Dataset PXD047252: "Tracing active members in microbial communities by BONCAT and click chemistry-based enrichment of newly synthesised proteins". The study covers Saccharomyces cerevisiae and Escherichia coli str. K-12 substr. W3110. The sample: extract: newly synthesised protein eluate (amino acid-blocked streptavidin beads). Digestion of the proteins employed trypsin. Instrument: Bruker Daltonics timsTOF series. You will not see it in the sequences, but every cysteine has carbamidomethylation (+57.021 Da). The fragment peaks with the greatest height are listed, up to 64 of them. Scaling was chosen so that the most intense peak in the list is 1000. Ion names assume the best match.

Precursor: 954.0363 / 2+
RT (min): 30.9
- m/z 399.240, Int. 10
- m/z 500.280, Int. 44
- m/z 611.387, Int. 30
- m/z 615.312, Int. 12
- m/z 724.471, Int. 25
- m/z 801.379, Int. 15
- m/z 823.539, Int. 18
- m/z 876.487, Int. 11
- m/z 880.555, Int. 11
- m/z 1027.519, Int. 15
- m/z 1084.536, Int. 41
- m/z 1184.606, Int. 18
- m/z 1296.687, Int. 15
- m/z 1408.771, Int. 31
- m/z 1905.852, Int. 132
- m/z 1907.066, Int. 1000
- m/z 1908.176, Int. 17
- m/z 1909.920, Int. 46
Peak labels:
y4 500.280
y5 615.312
y9 1027.519
y10 1084.536
y12 1296.687
b4 399.240
b6 611.387
b7 724.471
b8 823.539
b9 880.555
precursor 1907.066
Ranking: {"GVNKVILVGNLGQDPEVR": "highly likely, 90%"}
PTMs: none
Precursor error: -2.9 ppm
Order not fixed by the main ion series: G1-K4, V5-I6, N10-Q13, P15-R18